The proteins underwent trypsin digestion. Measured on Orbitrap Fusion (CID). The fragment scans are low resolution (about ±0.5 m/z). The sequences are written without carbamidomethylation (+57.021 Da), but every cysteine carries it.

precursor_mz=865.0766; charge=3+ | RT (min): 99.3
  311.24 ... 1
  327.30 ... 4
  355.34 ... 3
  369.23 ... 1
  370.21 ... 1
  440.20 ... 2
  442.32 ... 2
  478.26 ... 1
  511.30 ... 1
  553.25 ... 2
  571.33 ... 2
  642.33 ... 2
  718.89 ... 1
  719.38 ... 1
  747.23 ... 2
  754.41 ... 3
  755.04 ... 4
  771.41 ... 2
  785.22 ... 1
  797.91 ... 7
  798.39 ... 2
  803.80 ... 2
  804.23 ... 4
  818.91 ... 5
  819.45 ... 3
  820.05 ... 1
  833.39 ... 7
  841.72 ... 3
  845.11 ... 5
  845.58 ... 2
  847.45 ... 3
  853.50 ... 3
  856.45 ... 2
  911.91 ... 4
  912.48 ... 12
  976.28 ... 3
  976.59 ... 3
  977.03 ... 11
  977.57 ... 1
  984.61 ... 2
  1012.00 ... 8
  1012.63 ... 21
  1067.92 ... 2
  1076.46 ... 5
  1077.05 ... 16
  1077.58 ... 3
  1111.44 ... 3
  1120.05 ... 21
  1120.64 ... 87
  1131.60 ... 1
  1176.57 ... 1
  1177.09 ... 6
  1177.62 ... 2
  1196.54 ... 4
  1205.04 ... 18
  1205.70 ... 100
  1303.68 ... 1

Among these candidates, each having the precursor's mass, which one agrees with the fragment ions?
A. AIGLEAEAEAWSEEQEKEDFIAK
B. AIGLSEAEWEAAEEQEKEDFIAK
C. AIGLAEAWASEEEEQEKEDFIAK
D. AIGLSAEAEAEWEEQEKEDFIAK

B, peptide AIGLSEAEWEAAEEQEKEDFIAK. How many b and y ions match? 8 for A, 17 for B, 7 for C and 10 for D.

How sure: 0.99
What each peak is: y14^2+ at 818.91 | y15^2+ +W at 911.91 | y16^2+ +E at 976.59 | y17^2+ +A at 1012.00 | y18^2+ +E at 1076.46 | y19^2+ +S at 1120.05 | y19^3+ at 747.23 | y21^2+ +GL at 1205.04 | b4 at 355.34 | b7 +SEA at 642.33 | b8 +E at 771.41 | y7-NH3 at 833.39 | a4 at 327.30